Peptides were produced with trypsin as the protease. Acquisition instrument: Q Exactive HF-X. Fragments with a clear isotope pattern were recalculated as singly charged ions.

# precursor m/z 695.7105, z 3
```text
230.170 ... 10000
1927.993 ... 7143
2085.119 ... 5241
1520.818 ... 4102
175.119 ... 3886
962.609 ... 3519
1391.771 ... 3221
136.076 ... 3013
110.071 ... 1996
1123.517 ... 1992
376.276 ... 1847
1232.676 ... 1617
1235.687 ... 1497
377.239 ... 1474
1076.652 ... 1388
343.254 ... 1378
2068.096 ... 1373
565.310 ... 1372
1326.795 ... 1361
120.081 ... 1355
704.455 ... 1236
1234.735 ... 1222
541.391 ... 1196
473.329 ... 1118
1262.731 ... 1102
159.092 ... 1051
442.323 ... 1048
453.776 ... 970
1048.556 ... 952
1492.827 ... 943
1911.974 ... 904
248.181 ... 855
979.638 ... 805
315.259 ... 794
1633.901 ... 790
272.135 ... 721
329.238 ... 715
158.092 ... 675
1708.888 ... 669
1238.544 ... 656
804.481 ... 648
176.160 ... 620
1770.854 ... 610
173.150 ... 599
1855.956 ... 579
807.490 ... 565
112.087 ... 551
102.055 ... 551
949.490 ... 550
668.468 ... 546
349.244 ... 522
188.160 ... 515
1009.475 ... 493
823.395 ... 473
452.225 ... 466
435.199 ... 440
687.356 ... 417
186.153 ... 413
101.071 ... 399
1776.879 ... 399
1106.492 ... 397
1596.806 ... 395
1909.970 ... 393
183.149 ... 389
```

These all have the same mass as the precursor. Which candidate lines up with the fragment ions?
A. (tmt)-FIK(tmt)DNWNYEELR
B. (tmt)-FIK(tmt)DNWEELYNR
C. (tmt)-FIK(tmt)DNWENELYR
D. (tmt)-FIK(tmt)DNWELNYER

Answer: B, (tmt)-FIK(tmt)DNWEELYNR.

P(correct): 99%
Peaks accounted for: [(102.055, "imm E"), (112.087, "imm R-NH3"), (120.081, "imm F"), (136.076, "imm Y"), (158.092, "y1-NH3"), (159.092, "imm W"), (175.119, "y1"), (230.170, "intact tag"), (272.135, "y2-NH3"), (349.244, "a1"), (377.239, "b1"), (435.199, "y3-NH3"), (452.225, "y3"), (565.310, "y4"), (823.395, "y6"), (962.609, "b4"), (1009.475, "y7"), (1076.652, "b5"), (1106.492, "y8-NH3"), (1123.517, "y8"), (1234.735, "a6"), (1238.544, "y9"), (1262.731, "b6"), (1391.771, "b7"), (1492.827, "a8"), (1520.818, "b8"), (1633.901, "b9"), (1708.888, "y11"), (2085.119, "precursor")]